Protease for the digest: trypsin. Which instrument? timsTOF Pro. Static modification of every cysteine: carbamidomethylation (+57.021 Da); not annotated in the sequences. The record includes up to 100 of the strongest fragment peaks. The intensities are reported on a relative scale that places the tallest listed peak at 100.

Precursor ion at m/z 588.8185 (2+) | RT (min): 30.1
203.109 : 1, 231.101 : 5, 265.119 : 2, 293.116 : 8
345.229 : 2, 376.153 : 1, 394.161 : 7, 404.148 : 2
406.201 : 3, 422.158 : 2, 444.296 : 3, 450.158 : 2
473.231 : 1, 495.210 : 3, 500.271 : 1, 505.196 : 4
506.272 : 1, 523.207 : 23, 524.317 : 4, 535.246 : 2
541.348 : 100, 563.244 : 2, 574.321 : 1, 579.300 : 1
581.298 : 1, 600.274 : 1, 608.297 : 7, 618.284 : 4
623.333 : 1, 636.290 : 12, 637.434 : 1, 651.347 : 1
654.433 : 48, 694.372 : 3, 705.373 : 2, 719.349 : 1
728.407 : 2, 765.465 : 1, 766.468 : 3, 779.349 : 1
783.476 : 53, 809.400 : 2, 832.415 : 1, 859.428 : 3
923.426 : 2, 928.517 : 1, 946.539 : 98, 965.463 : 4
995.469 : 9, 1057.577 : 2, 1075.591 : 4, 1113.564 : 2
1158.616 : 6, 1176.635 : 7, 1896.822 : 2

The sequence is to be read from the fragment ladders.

The neutral mass calculated from the precursor m/z 588.8185 and charge 2+ is 1175.622 Da.

From a start of water plus a proton (19.018), the y ions read from the C-terminal end:
y ion 345.229: +326.211 = a gap of unknown composition
y ion 444.296: +99.067 = V
y ion 541.348: +97.052 = P
y ion 654.433: +113.085 = L/I
y ion 783.476: +129.043 = E
y ion 946.539: +163.063 = Y
y ion 1075.591: +129.052 = E
MH+ - last y ion: 101.04 = T

b fragments, read from the N-terminus, starting with one proton (1.007):
b2 231.101: +230.094 = a gap consistent with E + T, or M + V
b3 394.161: +163.060 = Y
b4 523.207: +129.046 = E
b5 636.290: +113.083 = L/I
b7 832.415: +196.125 = a gap consistent with P + V
From the end of the b ladder to the whole peptide (MH+, less water): 326.20 = a gap of unknown composition

From these steps alone: TEYELPV<gap 326.211>. L = Leu or Ile.

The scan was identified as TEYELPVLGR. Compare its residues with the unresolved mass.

LGR accounts for the 326.211 gap (calc. 326.207).
Total: 1175.619 Da calculated, 1175.622 Da from the precursor.

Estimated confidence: 99%
What each peak is: 345.23 = y3 | 444.30 = y4 | 541.35 = y5 | 654.43 = y6 | 783.48 = y7 | 946.54 = y8 | 1075.59 = y9 | 231.10 = b2 | 394.16 = b3 | 523.21 = b4 | 636.29 = b5 | 832.42 = b7 | 524.32 = y5-17 | 765.47 = y7-18 | 1057.58 = y9-18 | 376.15 = b3-18 | 505.20 = b4-18 | 618.28 = b5-18 | 495.21 = a4 | 608.30 = a5 | 1176.64 = precursor | 265.12 = internal-EY-28 | 293.12 = internal-EY | 404.15 = internal-EYE-18 | 406.20 = internal-YEL | 422.16 = internal-EYE | 535.25 = internal-EYEL